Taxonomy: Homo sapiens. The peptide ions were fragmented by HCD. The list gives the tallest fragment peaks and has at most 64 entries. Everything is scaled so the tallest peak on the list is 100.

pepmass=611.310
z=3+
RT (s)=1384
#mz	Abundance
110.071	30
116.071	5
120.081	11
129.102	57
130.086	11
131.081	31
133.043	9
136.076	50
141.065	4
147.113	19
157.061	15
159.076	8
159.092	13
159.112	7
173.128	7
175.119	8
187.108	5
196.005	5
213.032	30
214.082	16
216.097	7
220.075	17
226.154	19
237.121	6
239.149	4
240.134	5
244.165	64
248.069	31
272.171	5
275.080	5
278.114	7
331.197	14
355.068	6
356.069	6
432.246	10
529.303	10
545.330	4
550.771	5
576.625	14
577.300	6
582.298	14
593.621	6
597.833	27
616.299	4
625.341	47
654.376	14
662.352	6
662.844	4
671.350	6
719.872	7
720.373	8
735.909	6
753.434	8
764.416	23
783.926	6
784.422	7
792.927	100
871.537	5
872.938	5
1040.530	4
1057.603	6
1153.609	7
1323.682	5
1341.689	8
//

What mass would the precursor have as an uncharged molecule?
1830.908 Da. Working: subtract the proton mass 1.00728 from the m/z, then multiply by 3.

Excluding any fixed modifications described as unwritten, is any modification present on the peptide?
Yes. Modification entry: carbamidomethylation on C2.

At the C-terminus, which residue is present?
Lysine [K].

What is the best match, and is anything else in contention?
SC(+57.02)GGYLHADRGIITSPK, 0.99

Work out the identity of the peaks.
792.927 = y15²⁺, 244.165 = y2, 129.102 = y1-H2O, 136.076 = immonium Y, 248.069 = b2, 110.071 = immonium H, 597.833 = y11²⁺, 764.416 = y14²⁺, 147.113 = y1, 226.154 = y2-H2O, 220.075 = a2, 331.197 = y3, 582.298 = y16³⁺, 654.376 = y12²⁺, 130.086 = y1-NH3, 432.246 = y4, 529.303 = y10²⁺, 133.043 = immonium C(cam), 278.114 = int(GGY), 784.422 = y15-NH3²⁺, 735.909 = y13²⁺, 783.926 = y15-H2O²⁺, 1057.603 = y10, 871.537 = y8, 872.938 = y16²⁺, 275.080 = int(C(+57.02)GG), 545.330 = y5